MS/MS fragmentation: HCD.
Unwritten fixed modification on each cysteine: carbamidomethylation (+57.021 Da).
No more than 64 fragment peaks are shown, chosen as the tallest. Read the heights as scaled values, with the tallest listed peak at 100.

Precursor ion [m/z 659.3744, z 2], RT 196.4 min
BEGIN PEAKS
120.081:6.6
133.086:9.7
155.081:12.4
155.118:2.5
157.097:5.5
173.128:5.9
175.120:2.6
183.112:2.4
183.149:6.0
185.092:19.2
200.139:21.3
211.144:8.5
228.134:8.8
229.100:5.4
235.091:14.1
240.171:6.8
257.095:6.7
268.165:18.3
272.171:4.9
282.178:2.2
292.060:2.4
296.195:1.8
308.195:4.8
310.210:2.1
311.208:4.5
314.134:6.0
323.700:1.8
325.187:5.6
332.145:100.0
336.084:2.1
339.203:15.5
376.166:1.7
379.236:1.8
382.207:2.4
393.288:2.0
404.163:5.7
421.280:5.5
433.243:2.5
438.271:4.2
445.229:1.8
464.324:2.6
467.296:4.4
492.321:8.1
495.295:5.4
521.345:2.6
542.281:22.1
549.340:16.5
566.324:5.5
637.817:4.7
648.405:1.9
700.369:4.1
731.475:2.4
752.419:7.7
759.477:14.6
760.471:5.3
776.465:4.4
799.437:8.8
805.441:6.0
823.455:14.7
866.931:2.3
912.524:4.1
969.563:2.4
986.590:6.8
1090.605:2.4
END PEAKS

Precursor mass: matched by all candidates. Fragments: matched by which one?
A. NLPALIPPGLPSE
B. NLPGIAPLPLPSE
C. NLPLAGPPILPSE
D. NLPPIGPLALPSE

Choice B, NLPGIAPLPLPSE. The b and y ions that match come to 7 for A, 14 for B, 10 for C and 7 for D.

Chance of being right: 0.99
Ions assigned: 155.081 int. PG; 157.097 int. PS-CO; 183.149 int. LP-CO; 185.092 int. PS; 200.139 a2; 211.144 int. LP; 228.134 b2; 235.091 y2; 268.165 int. LPG; 282.178 int. IAP; 308.195 int. PLP; 314.134 y3-H2O; 325.187 b3; 332.145 y3; 339.203 int. PGIA; 379.236 int. APLP; 382.207 b4; 421.280 int. PLPL; 445.229 y4; 467.296 a5; 495.295 b5; 542.281 y5; 549.340 int. PGIAPL; 566.324 b6; 752.419 y7; 776.465 b8; 805.441 y8-H2O; 823.455 y8; 969.563 b10-NH3; 986.590 b10; 1090.605 y11